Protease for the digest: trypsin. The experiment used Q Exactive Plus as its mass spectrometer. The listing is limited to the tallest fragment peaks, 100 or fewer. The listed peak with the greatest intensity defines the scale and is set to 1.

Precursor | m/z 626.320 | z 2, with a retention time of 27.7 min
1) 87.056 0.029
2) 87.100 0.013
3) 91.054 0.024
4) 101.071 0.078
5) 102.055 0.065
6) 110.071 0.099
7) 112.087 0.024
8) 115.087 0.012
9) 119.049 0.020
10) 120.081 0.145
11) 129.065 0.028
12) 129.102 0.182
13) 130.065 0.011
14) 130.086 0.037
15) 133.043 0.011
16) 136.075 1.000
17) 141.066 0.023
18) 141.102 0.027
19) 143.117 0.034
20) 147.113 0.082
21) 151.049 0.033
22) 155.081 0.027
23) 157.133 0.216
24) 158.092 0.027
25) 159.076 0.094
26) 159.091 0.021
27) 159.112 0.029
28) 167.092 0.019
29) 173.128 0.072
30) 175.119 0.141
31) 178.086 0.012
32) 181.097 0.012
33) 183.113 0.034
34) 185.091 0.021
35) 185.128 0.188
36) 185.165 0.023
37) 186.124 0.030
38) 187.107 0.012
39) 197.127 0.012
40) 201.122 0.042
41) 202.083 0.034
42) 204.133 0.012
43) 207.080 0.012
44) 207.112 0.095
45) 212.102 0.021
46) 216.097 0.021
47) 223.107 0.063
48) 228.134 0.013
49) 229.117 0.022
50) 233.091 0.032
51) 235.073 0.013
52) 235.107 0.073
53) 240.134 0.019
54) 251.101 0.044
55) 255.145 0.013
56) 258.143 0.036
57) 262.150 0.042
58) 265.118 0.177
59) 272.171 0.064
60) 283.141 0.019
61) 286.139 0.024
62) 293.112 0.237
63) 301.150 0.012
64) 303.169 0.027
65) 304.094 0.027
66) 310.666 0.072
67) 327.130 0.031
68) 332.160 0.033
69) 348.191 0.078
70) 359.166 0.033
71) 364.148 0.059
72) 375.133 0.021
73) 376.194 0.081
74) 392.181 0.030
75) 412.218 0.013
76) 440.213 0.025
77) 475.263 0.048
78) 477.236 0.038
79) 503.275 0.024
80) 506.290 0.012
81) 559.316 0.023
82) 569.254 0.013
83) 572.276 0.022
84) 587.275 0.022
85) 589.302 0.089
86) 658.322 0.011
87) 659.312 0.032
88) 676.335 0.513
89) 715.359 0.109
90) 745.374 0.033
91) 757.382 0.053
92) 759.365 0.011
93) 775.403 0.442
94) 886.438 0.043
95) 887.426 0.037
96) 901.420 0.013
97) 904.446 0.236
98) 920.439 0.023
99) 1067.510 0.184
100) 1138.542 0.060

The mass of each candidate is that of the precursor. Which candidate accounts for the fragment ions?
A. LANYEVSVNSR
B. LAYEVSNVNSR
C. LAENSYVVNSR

Answer: B
How many b and y ions match? 8 for A, 13 for B and 7 for C.

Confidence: 0.99
Peaks accounted for: immonium N = 87.056 | immonium E = 102.055 | immonium R-NH3 = 112.087 | immonium Y = 136.075 | a2+ = 157.133 | y1-NH3+ = 158.092 | internal VS-CO = 159.112 | y1+ = 175.119 | b2+ = 185.128 | internal VS = 187.107 | internal EV-CO = 201.122 | internal SN = 202.083 | internal AY-CO = 207.112 | internal EV = 229.117 | internal AY = 235.107 | y2+ = 262.150 | internal YE-CO = 265.118 | internal VSN-H2O = 283.141 | internal YE = 293.112 | internal VSN = 301.150 | b3+ = 348.191 | y3-NH3+ = 359.166 | internal AYE = 364.148 | y3+ = 376.194 | internal YEV = 392.181 | y4+ = 475.263 | b4+ = 477.236 | y5-NH3+ = 572.276 | y5+ = 589.302 | y6-H2O+ = 658.322 | y6-NH3+ = 659.312 | y6+ = 676.335 | b7-H2O+ = 759.365 | y7+ = 775.403 | y8-H2O+ = 886.438 | y8-NH3+ = 887.426 | y8+ = 904.446 | y9+ = 1067.510 | y10+ = 1138.542